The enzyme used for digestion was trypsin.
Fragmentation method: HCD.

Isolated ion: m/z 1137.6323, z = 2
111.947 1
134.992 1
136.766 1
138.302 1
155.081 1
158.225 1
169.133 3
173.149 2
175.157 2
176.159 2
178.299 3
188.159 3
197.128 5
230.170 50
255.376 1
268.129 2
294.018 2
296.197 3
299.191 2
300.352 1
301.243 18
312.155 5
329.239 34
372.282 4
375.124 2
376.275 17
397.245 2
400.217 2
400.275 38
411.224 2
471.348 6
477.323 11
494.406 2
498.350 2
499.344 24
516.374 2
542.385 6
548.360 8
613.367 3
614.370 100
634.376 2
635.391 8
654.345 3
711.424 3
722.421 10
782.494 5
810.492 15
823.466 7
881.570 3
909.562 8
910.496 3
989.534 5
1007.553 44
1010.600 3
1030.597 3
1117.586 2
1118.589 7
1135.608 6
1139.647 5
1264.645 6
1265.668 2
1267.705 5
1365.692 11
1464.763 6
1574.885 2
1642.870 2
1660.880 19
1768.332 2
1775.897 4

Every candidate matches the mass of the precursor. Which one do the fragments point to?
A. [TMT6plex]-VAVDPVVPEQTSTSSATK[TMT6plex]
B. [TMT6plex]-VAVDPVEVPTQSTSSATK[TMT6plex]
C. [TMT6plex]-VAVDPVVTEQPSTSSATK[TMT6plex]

C; [TMT6plex]-VAVDPVVTEQPSTSSATK[TMT6plex]. How many b and y ions does each candidate match? 18 for A, 16 for B and 24 for C.

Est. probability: 99%
Peak identities: b4 (614.370), tag ion (230.170), y8 (1007.553), b2 (400.275), b1 (329.239), b3 (499.344), y14 (1660.880), a1 (301.243), y1 (376.275), b6 (810.492), y2 (477.323), y11 (1365.692), y5 (722.421), y3 (548.360), b7 (909.562), y4 (635.391), y9-NH3 (1118.589), y6 (823.466), y12 (1464.763), y10 (1264.645), y9 (1135.608), a3 (471.348), b10 (1267.705), b9 (1139.647), y8-H2O (989.534), int VDP (312.155), int PV (197.128), a6 (782.494), a2 (372.282), y15 (1775.897), int PVVTEQ (654.345), b8 (1010.600), b5 (711.424), y7 (910.496), int PVV (296.197), int PV-CO (169.133), int VDPV (411.224), y14-H2O (1642.870), int PVVT (397.245), y9-H2O (1117.586)